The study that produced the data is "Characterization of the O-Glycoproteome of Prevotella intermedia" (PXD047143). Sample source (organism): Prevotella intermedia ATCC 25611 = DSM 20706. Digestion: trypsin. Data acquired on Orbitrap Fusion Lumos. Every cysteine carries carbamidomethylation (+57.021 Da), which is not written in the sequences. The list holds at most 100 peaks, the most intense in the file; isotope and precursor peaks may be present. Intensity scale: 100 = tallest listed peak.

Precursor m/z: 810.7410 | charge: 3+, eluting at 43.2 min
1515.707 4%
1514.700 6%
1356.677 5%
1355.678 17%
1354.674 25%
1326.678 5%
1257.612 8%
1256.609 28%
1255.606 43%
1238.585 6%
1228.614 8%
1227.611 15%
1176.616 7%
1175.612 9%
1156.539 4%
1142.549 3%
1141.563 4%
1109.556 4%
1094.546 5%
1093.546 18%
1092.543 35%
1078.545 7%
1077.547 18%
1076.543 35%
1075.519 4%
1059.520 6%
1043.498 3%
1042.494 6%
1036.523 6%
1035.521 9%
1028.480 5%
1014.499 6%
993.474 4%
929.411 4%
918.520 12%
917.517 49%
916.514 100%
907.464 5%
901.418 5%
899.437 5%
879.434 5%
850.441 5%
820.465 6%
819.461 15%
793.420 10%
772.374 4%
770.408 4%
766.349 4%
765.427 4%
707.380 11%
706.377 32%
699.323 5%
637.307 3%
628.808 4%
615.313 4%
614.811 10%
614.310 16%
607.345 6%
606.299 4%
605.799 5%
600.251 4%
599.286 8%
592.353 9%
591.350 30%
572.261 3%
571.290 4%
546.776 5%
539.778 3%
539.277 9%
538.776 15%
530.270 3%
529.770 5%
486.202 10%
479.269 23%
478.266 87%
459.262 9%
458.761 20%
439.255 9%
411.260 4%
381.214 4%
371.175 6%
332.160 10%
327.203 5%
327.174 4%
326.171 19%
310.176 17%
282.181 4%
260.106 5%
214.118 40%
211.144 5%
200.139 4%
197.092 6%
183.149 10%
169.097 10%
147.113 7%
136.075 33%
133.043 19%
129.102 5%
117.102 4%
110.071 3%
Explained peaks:
147.113	y1 +K
310.176	y2 +Y
381.214	y3 +A
478.266	y4 +P
591.350	y5 +L
706.377	y6 +D
819.461	y7 +I
916.514	y8 +P
458.761	y8^2+
1076.543	y9 +C
538.776	y9^2+
1175.612	y10 +V
214.118	b2 +VN
327.203	b3 +I
793.420	b7
850.441	b8 +G
907.464	b9 +G
1035.521	b10 +Q
1092.543	b11 +G
546.776	b11^2+
1255.606	b12 +Y
1354.674	b13 +V
1514.700	b14 +C
1142.549	b21^2+
129.102	y1-H2O
1059.520	y9-NH3
529.770	y9-H2O^2+
197.092	b2-NH3
1075.519	b11-NH3
1238.585	b12-NH3
765.427	a7
1227.611	a12
1326.678	a13
169.097	internal PA
183.149	internal PI-CO
211.144	internal PI
260.106	internal VC
282.181	internal LPA
326.171	internal PID
332.160	internal PAY
371.175	internal CPI
439.255	internal PIDL
486.202	internal CPID
607.345	internal PIDLPA
110.071	imm H
133.043	imm C(cam)
136.075	imm Y
327.174	internal PID isotope
459.262	y8^2+ isotope
479.269	y4 isotope
530.270	y9-H2O^2+ isotope
539.277	y9^2+ isotope
539.778	y9^2+ 2nd isotope
592.353	y5 isotope
707.380	y6 isotope
820.465	y7 isotope
917.517	y8 isotope
918.520	y8 2nd isotope
1036.523	b10 isotope
1077.547	y9 isotope
1078.545	y9 2nd isotope
1093.546	b11 isotope
1094.546	b11 2nd isotope
1176.616	y10 isotope
1228.614	a12 isotope
1256.609	b12 isotope
1257.612	b12 2nd isotope
1355.678	b13 isotope
1356.677	b13 2nd isotope
1515.707	b14 isotope
Potential peptides:
#1 VNIESLHGGQGYVCPIDLPAYK [very strong]
Formula: C109H168N28O33S; Calculated mass: 2429.2049 Da; Matched intensity: 87%; Bonds covered: 17 of 21; Observed mass: 2429.201 Da